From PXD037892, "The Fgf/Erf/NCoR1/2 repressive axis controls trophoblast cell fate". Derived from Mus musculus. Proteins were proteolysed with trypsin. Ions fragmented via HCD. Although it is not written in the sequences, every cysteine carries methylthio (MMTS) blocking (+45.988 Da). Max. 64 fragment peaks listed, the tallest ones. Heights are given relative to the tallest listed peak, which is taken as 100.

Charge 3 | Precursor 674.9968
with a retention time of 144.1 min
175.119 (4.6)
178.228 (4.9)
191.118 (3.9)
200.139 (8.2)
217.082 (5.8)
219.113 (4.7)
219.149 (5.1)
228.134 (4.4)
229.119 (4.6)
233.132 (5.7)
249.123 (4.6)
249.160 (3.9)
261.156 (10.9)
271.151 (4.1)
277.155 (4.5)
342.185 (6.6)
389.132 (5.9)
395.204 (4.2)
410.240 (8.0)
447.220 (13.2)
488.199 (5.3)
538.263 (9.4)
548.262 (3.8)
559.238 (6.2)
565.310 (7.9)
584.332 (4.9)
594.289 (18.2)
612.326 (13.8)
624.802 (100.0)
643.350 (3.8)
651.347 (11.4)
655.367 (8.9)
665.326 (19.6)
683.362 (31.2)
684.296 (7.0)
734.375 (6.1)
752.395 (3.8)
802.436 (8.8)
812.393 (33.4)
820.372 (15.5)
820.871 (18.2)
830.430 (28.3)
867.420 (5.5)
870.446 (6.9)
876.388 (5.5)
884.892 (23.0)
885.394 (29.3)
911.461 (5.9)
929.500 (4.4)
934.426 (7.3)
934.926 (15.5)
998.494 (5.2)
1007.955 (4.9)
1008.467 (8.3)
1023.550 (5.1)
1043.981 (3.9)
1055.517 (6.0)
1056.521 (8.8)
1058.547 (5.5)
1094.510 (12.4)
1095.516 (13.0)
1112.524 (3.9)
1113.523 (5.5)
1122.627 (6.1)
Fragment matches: y2 261.156, y4 447.220, b5 538.263, y5 594.289, b6 651.347, y6 665.326, b7 752.395, y7 812.393, b8 867.420, y8 911.461, y9 998.494, b10-NH3 1008.467, y10 1055.517, b11-H2O 1094.510, b11-H2O 13C 1095.516, b11 1112.524
Sequence: N(+0.98)HTLALTDTGSVFAFGENK (confidence 0.95)
Modifications: deamidation on N1; Chemical formula: C89H135N23O31; Monoisotopic mass: 2021.9694 Da; Matched intensity: 27%; Protein match: Protein RCC2 (Rcc2, Q8BK67); Position in protein: 210-228; Species: Mus musculus; Order taken from the database: N1-A5, G16-E17, N18-K19